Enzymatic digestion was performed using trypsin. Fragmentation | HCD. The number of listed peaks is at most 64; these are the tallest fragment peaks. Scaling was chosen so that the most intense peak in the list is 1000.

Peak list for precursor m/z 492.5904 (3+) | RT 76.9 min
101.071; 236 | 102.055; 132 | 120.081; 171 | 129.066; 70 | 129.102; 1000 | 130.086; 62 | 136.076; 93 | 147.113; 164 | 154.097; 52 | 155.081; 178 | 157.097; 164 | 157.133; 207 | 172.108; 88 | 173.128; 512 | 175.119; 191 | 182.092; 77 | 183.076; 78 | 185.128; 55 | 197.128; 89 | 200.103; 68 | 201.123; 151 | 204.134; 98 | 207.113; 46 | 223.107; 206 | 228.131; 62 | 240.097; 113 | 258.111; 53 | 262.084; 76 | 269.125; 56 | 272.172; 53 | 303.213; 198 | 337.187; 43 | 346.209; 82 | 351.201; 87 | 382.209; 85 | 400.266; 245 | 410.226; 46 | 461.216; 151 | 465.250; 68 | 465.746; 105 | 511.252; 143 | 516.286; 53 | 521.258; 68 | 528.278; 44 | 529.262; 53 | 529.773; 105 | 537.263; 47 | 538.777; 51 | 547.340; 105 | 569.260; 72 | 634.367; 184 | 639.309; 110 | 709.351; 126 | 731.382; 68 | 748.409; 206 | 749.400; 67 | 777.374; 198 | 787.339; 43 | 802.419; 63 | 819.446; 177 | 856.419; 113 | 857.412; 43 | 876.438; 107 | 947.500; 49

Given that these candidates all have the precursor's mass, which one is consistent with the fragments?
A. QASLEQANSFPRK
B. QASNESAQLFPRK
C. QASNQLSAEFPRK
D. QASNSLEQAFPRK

Option A. Tally of matched b and y ions: 11 for A, 5 for B, 5 for C and 5 for D.

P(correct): 0.99
Labelled peaks: [(101.071, "a1"), (102.055, "E immonium"), (120.081, "F immonium"), (129.102, "y1-18"), (130.086, "y1-17"), (147.113, "y1"), (172.108, "a2"), (182.092, "b2-18"), (183.076, "b2-17"), (200.103, "b2"), (269.125, "b3-18"), (303.213, "y2"), (382.209, "b4-18"), (400.266, "y3"), (410.226, "y7^2+"), (465.250, "y8-18^2+"), (465.746, "y8-17^2+"), (511.252, "b5-18"), (529.262, "b5"), (529.773, "y9-18^2+"), (538.777, "y9^2+"), (634.367, "y5"), (639.309, "b6-18"), (731.382, "y6-17"), (748.409, "y6"), (802.419, "y7-17"), (819.446, "y7"), (947.500, "y8")]